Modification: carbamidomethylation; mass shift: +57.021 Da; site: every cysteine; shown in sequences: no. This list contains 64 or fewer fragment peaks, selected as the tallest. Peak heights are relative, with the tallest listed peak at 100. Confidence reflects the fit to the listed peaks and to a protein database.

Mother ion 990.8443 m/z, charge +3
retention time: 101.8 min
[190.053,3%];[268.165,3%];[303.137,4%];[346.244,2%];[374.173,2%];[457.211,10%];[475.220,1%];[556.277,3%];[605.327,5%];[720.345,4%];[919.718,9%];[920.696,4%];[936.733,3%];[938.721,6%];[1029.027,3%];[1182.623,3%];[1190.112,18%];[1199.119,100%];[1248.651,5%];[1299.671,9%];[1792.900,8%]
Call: [Acetyl]-M[Oxidation]LATVPATASQGLNVSRPAVLDDGSDAKK [0.90]
Mods: acetylation on the N-terminus and oxidation on M1
Theoretical neutral mass: 2969.5128 Da
Precursor error: -0.6 ppm
Explained intensity: 79%
Protein's organism: Chlamydomonas reinhardtii
Observed mass: 2969.511 Da
Assignments: 190.05 [b1] | 268.17 [int VPA] | 303.14 [b2] | 346.24 [y3] | 374.17 [b3] | 457.21 [b4-H2O] | 475.22 [b4] | 556.28 [b5-H2O] | 605.33 [y6] | 720.35 [y7] | 1029.03 [y20^2] | 1190.11 [y24-H2O^2] | 1199.12 [y24^2] | 1248.65 [y25^2]

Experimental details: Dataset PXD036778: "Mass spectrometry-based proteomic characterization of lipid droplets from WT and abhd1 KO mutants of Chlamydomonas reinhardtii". Sample from Chlamydomonas reinhardtii. Lipid droplets were isolated from nitrogen-starved Chlamydomonas reinhardtii wild type and two abhd1 insertional knockout mutants. Label-free proteomics compares the LD protein composition between the mutants and wild type, with three replicates each. The sample: material: isolated lipid droplets; treatment: nitrogen starvation; genotype: abhd1-2 knockout. Protease: trypsin. Measurements were performed with Q Exactive HF as the instrument.